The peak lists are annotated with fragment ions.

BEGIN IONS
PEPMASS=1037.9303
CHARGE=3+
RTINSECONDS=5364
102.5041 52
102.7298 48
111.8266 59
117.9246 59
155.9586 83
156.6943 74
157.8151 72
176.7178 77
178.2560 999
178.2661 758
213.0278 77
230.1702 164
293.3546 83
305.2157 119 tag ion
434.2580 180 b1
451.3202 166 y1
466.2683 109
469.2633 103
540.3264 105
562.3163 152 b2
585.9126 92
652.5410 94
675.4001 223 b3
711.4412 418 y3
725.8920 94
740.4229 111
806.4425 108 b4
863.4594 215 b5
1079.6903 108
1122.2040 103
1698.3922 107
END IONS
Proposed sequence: [TMTpro]-EQIMGPPITPVK[TMTpro]DSLWPYK[TMTpro] [very likely]
Mods: a TMTpro tag on the N-terminus, a TMTpro tag on K12 and a TMTpro tag on K19
Theoretical neutral mass: 3110.7660 Da
Explained intensity: 30%
Cleavages seen: 7 of 18
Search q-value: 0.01
Measured neutral mass: 3110.769 Da
Stretches of unproven order: P6-W16, P17-Y18

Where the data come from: The biological material was derived from Mus musculus. Sample conditions: material: heart. Peptides were produced with trypsin as the protease. Spectra were acquired by HCD fragmentation; the instrument was Orbitrap Fusion Lumos.